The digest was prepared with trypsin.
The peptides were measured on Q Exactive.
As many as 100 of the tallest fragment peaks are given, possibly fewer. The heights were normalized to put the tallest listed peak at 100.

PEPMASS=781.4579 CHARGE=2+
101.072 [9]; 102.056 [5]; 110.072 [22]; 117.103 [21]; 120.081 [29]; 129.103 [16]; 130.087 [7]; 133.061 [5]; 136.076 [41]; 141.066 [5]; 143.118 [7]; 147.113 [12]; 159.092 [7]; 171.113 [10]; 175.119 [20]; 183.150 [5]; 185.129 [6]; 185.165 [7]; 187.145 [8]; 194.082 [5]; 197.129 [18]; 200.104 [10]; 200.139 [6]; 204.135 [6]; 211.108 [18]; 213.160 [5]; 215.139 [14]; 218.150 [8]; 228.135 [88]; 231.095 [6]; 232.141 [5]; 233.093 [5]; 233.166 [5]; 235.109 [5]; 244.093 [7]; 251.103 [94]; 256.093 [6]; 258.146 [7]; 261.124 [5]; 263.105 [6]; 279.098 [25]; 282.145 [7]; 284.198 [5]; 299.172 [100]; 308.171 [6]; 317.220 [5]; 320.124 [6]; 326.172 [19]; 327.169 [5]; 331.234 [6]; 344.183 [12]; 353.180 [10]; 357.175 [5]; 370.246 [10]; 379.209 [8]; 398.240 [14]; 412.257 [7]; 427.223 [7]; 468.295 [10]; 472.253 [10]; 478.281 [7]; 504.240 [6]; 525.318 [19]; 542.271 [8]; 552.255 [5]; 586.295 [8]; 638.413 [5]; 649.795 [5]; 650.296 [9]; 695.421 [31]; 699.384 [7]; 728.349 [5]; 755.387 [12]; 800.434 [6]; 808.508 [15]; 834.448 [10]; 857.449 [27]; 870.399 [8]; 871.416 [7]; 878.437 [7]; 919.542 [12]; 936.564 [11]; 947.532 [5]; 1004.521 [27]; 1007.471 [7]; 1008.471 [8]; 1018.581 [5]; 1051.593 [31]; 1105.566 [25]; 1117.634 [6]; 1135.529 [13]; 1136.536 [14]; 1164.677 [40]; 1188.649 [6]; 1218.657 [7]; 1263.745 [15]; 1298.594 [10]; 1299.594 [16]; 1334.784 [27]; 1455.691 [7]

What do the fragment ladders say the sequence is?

With a charge of 2+, the precursor at m/z 781.4579 amounts to 1560.901 Da as a neutral molecule.

In the y series, reading runs from the C-terminus and begins at water plus a proton (19.018):
y1 147.113: +128.095 = K
y2 218.150: +71.037 = A
y3 331.234: +113.084 = L/I
y4 468.295: +137.061 = H
y5 525.318: +57.023 = G
y7 695.421: +170.103 = maybe A + V, or G + L/I; order not shown
y8 808.508: +113.087 = L/I
y9 936.564: +128.056 = Q
y10 1051.593: +115.029 = D
y11 1164.677: +113.084 = L/I
y12 1263.745: +99.068 = V
y13 1334.784: +71.039 = A
From the last y ion to the intact peptide (MH+): 227.12 = maybe A + R, or L/I + N, or Q + V; order not shown

In the b series, reading runs from the N-terminus and begins at a proton (1.007):
b2 228.135: +227.128 = maybe A + R, or L/I + N, or Q + V; order not shown
b3 299.172: +71.037 = A
b4 398.240: +99.068 = V

Result: [gap 227.128]AVLDQL[gap 170.103]GHLAK, incomplete where a mass is shown. L stands for leucine or isoleucine, which have the same mass.

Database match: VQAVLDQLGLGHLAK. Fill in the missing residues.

227.128: VQ, 227.127 by calculation
170.103: GL, 170.106 by calculation
Calculated mass 1560.899 Da; observed 1560.901 Da.

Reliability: 99%
Interpreted peaks: {"147.113": "y1", "218.150": "y2", "331.234": "y3", "468.295": "y4", "525.318": "y5", "695.421": "y7", "808.508": "y8", "936.564": "y9", "1051.593": "y10", "1164.677": "y11", "1263.745": "y12", "1334.784": "y13", "228.135": "b2", "299.172": "b3", "398.240": "b4", "129.103": "y1-H2O", "130.087": "y1-NH3", "919.542": "y9-NH3", "211.108": "b2-NH3", "282.145": "b3-NH3", "200.139": "a2", "370.246": "a4", "284.198": "internal-AVL", "308.171": "internal-LGH", "357.175": "internal-LDQ", "412.257": "internal-QAVL", "101.072": "Imm-Q", "110.072": "Imm-H"}
Likely co-fragmented peptide: DYADGTDFGVYGAHDNVYFGR (3+), giving y1 175.119, y2 232.141, b2 279.098, y3 379.209, y4 542.271, y6 755.387, y8 1007.471, y10 1135.529, y11 1298.594